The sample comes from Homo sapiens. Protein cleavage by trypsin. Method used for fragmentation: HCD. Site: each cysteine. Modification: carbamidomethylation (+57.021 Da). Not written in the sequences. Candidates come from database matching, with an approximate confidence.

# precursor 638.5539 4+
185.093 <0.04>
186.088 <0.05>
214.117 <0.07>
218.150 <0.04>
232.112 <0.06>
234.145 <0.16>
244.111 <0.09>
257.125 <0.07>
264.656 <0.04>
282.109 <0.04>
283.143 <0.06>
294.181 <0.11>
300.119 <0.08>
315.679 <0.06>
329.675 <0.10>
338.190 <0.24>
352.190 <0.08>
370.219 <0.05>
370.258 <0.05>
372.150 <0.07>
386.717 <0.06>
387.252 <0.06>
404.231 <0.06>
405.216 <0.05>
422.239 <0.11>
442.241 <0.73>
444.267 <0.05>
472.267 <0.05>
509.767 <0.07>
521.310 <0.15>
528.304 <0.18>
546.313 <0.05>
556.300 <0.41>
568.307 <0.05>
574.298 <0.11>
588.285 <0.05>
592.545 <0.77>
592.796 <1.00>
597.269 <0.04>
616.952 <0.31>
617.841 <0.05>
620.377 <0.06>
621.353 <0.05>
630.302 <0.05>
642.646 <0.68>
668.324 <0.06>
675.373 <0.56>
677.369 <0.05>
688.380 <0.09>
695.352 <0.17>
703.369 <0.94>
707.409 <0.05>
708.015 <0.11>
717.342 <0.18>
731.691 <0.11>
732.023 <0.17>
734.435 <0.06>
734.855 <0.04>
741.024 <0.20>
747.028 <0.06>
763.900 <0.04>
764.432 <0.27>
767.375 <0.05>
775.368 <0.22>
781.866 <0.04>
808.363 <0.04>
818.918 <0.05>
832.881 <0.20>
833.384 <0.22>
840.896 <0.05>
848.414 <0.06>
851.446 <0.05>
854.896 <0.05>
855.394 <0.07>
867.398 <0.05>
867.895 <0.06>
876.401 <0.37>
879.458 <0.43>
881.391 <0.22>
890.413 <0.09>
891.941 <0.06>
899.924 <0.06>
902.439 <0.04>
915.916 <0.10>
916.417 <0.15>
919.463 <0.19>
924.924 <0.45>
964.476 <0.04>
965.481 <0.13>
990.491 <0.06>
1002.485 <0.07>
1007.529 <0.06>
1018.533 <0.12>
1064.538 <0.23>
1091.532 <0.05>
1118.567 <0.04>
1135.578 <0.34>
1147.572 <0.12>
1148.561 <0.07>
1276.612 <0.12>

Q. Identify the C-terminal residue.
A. K (lysine).

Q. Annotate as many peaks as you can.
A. 234.145 [y2 +SK]; 848.414 [y7]; 919.463 [y8 +A]; 1018.533 [y9 +V]; 509.767 [y9 2+]; 1147.572 [y10 +E]; 1276.612 [y11 +E]; 695.352 [y12 2+ +L]; 775.368 [y13 2+ +C]; 832.881 [y14 2+ +D]; 876.401 [y15 2+ +S]; 924.924 [y16 2+ +P]; 616.952 [y16 3+]; 370.219 [b4]; 556.300 [b5 +W]; 703.369 [b6 +F]; 352.190 [b6 2+]; 1002.485 [b9 +PSD]; 902.439 [y8-NH3]; 630.302 [y11-NH3 2+]; 867.398 [y15-H2O 2+]; 915.916 [y16-H2O 2+]; 916.417 [y16-NH3 2+]; 808.363 [b14-NH3 2+]; 528.304 [a5]; 675.373 [a6]; 282.109 [internal PSD-H2O]; 300.119 [internal PSD]; 833.384 [y14 2+ 13C]; 867.895 [y15-H2O 2+ 13C]

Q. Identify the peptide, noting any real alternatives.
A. GRVGWFPSDCLEEVANRSQESK, 99%

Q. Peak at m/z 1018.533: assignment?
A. For m/z 1018.533, the assignment is y9: the last 9 residues (VANRSQESK), charge 1+.